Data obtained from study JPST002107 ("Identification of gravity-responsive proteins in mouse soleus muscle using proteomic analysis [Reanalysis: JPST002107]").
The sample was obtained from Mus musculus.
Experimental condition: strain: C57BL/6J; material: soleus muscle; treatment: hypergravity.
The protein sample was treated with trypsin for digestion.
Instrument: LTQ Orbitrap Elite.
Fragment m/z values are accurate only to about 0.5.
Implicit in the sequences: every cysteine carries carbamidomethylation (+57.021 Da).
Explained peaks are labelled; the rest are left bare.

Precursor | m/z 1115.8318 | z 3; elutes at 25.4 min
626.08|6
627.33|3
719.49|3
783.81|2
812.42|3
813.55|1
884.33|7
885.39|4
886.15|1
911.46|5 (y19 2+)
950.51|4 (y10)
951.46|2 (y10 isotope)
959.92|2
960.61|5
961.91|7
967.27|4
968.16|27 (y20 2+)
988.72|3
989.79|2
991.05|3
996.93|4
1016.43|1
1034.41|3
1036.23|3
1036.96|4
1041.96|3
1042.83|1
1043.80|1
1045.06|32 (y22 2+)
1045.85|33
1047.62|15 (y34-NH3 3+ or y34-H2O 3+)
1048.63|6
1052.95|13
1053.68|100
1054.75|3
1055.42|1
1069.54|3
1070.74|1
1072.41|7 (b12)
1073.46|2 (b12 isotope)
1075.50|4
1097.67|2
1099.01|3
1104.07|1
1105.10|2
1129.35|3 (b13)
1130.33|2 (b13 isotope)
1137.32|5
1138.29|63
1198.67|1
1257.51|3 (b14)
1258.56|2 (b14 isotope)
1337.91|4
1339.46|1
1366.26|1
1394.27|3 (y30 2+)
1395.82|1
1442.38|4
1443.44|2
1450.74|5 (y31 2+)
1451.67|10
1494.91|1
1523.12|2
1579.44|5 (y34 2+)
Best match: GMP(ox)GSP(ox)GGP(ox)GNDGKPGP(ox)P(ox)GSQGESGRP(ox)GPP(ox)GPSGPR (outside chance, 30%) / GM(ox)PGSP(ox)GGP(ox)GNDGKP(ox)GPP(ox)GSQGESGRP(ox)GPP(ox)GPSGPR (outside chance, 10%)
The site of the modification is ambiguous.
Precursor neutral mass: 3344.474 Da